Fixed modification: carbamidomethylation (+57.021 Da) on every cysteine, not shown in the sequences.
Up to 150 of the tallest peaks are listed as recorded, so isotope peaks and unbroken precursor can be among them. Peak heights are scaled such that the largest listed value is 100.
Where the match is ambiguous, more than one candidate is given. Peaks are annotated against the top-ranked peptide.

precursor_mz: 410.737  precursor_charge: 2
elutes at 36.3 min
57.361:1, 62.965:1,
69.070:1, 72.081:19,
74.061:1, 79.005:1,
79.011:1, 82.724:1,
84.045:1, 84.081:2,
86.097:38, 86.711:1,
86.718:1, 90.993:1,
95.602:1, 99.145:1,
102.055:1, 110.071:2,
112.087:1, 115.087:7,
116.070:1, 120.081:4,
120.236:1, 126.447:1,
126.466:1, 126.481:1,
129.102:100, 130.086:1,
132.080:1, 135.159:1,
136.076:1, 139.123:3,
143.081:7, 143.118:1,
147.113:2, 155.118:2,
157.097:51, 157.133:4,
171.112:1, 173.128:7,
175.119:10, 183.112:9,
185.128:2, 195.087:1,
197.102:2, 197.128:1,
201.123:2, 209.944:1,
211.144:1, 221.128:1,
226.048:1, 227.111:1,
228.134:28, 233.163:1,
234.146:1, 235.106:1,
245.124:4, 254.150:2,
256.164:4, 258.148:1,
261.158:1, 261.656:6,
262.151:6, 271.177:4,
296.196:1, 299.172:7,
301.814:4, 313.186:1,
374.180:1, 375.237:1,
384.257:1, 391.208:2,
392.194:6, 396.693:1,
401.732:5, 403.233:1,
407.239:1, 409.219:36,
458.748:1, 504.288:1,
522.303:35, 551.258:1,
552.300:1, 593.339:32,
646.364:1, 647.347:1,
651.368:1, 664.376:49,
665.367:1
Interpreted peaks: 129.102 is a2, 157.097 is b2, 664.376 is y6, 86.097 is imm. L/I, 522.303 is y4, 593.339 is y5, 228.134 is b3, 72.081 is imm. V, 175.119 is y1, 299.172 is b4, 143.081 is internal-AA, 115.087 is internal-AA-CO, 261.656 is y4 2+, 392.194 is y3-NH3, 262.151 is y2, 401.732 is precursor-H2O 2+, 271.177 is a4, 245.124 is y2-NH3, 120.081 is imm. F, 157.133 is internal-AI-CO, 256.164 is internal-AAI, 185.128 is internal-AI, 391.208 is y3-H2O, 233.163 is internal-IF-CO, 235.106 is internal-FS, 112.087 is imm. R-NH3, 647.347 is y6-NH3, 504.288 is y4-H2O, 171.112 is internal-VA, 261.158 is internal-IF, 143.118 is internal-VA-CO, 403.233 is internal-AAIF
Proposed peptides:
1. GVAAIFSR, probability 99%
Monoisotopic mass: 819.4603 Da | Cleavages seen: 5 of 7 | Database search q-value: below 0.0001 | From protein: DNA ligase (SMACR_05315, A0A8S8ZWK2) | Protein positions: 578-585 | Precursor neutral mass: 819.459 Da

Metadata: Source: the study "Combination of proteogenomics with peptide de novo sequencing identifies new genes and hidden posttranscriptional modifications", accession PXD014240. The sample was prepared from Sordaria macrospora. Sample details: strain: R19027 (wild type); genotype: wild type; genome: PRJNA391581; material: mycelium; time: 7 days; medium: BMM liquid medium; method: trypsin digestion, pH 8. Peptides were generated by digestion with trypsin.